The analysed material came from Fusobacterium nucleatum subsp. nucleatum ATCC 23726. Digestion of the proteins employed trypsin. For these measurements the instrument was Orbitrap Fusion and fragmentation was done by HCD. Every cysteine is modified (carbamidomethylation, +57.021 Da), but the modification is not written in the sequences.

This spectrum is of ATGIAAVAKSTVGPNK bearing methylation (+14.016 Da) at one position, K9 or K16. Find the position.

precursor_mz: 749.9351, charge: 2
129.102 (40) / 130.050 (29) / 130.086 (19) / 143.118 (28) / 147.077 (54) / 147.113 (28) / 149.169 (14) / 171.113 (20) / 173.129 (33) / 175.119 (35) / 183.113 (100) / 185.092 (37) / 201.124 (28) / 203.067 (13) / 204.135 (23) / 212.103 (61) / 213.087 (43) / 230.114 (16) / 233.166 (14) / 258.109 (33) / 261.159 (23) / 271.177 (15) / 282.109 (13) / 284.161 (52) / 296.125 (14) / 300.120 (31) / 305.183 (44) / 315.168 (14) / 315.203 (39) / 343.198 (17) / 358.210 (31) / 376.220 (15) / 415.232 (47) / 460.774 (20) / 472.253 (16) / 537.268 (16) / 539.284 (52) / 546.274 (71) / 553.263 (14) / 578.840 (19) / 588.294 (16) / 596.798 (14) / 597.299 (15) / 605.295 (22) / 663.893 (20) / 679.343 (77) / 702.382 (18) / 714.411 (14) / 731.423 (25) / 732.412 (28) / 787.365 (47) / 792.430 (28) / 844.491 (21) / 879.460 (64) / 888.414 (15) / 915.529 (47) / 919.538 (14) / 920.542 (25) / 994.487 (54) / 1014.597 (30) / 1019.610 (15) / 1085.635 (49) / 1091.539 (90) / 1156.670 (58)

Answer: K9 (ATGIAAVAK(+14.02)STVGPNK). The observation of y1 at 147.113, y3 at 358.210 and y4 at 415.232 is consistent with K9 and inconsistent with K16.

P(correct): 90%
Identified fragments: 129.10 = y1-H2O, 130.09 = y1-NH3, 147.11 = y1, 212.10 = b3-H2O, 230.11 = b3, 261.16 = y2, 315.20 = a4, 343.20 = b4, 358.21 = y3, 415.23 = y4, 578.84 = y12^2, 663.89 = y14^2, 702.38 = y7, 714.41 = y15^2, 844.49 = y8, 915.53 = y9, 1014.60 = y10, 1085.64 = y11, 1156.67 = y12